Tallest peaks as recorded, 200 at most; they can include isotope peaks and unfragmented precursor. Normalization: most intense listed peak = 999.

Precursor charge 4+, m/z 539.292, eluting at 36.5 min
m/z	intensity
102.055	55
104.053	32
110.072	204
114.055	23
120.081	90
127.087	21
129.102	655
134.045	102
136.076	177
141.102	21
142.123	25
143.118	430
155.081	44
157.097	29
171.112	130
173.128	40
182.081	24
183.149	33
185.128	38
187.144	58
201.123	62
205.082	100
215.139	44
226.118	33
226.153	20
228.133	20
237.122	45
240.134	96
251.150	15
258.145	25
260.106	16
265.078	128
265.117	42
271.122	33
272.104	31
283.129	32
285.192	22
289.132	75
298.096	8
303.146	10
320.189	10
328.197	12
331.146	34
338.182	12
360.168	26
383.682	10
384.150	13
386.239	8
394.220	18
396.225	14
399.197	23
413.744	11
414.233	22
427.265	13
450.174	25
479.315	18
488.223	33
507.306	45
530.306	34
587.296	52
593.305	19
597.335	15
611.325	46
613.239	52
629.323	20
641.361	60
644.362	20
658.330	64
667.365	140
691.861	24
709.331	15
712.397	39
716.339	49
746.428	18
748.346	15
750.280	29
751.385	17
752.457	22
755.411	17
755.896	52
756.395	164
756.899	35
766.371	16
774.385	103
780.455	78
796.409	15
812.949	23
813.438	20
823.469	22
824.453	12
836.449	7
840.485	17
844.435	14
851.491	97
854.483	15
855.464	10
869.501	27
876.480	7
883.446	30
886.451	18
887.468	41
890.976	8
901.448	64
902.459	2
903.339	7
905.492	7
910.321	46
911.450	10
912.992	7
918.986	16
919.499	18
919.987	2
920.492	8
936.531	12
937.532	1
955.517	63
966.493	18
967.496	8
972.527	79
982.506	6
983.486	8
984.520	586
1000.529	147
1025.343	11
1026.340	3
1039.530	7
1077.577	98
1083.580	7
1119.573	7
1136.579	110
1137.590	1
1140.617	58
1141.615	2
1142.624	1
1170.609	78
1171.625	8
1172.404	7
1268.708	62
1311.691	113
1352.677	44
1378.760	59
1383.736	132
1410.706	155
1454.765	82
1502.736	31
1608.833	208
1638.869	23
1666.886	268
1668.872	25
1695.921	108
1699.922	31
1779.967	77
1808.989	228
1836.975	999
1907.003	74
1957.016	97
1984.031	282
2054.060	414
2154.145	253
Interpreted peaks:
mz,ion
102.055,imm E
110.072,imm H
134.045,y1
136.076,imm Y
143.118,a2
171.112,b2
205.082,y2
228.133,internal-GAV
285.192,internal-KGV
303.146,a3
328.197,internal-KAGA
331.146,b3
360.168,internal-C[Carbamidomethyl]KA
414.233,internal-VEKG
530.306,internal-PLYR
587.296,b6
593.305,y5-H2O
611.325,y5
658.330,b7
667.365,internal-PLYRH
774.385,y6
780.455,internal-PLYRHI
812.949,y15²⁺
886.451,b9
887.468,y7
918.986,b17²⁺
984.520,y8
1077.577,p²⁺
1083.580,y9
1140.617,y10
1141.615,y10 13C
1142.624,y10 13C2
1170.609,b12
1268.708,y11
1695.921,y16
1699.922,b16
1808.989,a17
1836.975,b17
1984.031,y18
2154.145,p
Best candidate: AVC[Carbamidomethyl]KAGAVEKGVPLYRHIAD
Assignment confidence: 99%
Runners-up: none
Explained intensity: 46%; Cleavages seen: 17 of 19; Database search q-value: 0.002; Observed mass: 2153.139 Da

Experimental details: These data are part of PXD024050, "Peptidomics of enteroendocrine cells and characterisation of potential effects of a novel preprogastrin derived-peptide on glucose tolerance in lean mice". Sample from Mus musculus. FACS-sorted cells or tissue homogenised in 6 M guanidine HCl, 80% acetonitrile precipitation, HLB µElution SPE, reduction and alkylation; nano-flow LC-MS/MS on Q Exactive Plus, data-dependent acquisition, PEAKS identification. The samples were not digested with a protease.